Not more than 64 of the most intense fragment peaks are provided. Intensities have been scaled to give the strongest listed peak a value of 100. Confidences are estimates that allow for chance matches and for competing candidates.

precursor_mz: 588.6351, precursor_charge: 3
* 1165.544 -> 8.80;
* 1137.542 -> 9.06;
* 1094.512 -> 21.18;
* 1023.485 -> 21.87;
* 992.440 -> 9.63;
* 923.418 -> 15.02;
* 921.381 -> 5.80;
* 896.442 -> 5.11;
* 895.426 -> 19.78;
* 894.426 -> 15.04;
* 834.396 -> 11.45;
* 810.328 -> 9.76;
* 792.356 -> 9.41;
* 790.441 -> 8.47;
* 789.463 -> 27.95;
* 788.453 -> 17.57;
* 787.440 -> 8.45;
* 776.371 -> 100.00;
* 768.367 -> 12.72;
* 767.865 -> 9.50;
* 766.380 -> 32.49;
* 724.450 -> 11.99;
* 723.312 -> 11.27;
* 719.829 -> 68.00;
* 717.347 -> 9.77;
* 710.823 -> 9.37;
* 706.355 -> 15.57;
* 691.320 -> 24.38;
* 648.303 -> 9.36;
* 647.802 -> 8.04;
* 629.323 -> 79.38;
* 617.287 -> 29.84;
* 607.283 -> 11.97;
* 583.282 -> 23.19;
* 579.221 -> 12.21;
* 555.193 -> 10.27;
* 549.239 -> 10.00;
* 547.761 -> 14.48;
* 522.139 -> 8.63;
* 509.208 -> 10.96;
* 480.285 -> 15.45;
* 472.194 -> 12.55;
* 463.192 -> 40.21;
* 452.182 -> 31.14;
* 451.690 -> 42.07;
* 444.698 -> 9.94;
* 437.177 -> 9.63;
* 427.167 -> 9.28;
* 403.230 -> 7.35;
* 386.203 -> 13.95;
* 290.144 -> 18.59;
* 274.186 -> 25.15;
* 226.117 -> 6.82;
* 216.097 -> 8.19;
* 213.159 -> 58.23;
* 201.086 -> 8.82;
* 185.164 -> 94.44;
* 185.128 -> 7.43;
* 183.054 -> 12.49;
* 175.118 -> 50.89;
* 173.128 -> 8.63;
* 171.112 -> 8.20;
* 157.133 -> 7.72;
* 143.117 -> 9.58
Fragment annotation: y1 175.118; y2 274.186; y3 403.230; y5 629.323; y6 766.380; y7 895.426; y8 1023.485; y9 1094.512; y9^2+ 547.761; y10 1165.544; y10^2+ 583.282; y11^2+ 647.802; y12^2+ 691.320; y13^2+ 719.829; y14^2+ 776.371; b2 213.159; y3-NH3 386.203; y13-H2O^2+ 710.823; y14-NH3^2+ 767.865; a2 185.164; internal LG-CO 143.117; internal LG 171.112; internal EA 201.086; y11^2+ M+1 648.303; y14-NH3^2+ M+1 768.367
First choice: VILGSEAAQQ(deam)HPEEVR (prob. 0.75); else VILGSEAAQ(deam)QHPEEVR (prob. 0.25)
Taxon: Homo sapiens | Precursor neutral mass: 1762.883 Da

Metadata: The sample was obtained from Homo sapiens. A COFRADIC protocol is applied to enrich ubiquitinated peptides from a native human Jurkat cell lysate and map endogenous ubiquitination sites without tagged ubiquitin or remnant antibodies. A single lysate was processed and its COFRADIC fractions were analysed separately by LC-MS/MS. Sample conditions: run type: fraction series; strain: Jurkat; material: cell lysate; extract: ubiquitinated peptides (COFRADIC enrichment); method: Q Exactive. Cleavage enzyme: trypsin. Peptides were fragmented with HCD.